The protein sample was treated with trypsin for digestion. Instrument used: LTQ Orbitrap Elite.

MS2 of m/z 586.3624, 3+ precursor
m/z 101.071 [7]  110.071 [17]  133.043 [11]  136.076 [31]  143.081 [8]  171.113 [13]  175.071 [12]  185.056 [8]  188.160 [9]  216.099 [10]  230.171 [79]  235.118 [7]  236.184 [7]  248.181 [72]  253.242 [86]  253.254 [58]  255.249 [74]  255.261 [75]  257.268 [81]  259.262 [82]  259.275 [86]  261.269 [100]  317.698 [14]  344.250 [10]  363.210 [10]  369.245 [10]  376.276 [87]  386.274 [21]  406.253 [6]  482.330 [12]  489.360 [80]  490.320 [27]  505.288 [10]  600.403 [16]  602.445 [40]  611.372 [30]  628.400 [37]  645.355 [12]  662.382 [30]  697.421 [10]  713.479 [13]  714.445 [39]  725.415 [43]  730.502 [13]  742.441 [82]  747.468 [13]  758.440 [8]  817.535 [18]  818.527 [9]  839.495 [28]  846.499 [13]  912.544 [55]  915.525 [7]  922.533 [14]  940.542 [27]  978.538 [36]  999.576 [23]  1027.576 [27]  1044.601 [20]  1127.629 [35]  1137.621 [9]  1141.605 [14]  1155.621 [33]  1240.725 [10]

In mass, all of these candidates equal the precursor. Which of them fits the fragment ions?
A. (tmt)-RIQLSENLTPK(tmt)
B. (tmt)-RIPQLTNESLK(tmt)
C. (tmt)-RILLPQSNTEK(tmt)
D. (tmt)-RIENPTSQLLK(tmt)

(tmt)-RIENPTSQLLK(tmt) (D).

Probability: 99%
Marked peaks: 376.28 y1; 489.36 y2; 602.45 y3; 730.50 y4; 817.54 y5; 386.27 b1; 628.40 b3; 742.44 b4; 839.50 b5; 940.54 b6; 1027.58 b7; 713.48 y4-17; 482.33 b2-17; 611.37 b3-17; 725.42 b4-17; 363.21 b4-17^2+; 922.53 b6-18; 505.29 b7-18^2+; 1137.62 b8-18; 600.40 a3; 714.45 a4; 912.54 a6; 999.58 a7; 101.07 immonium Q; 230.17 tag ion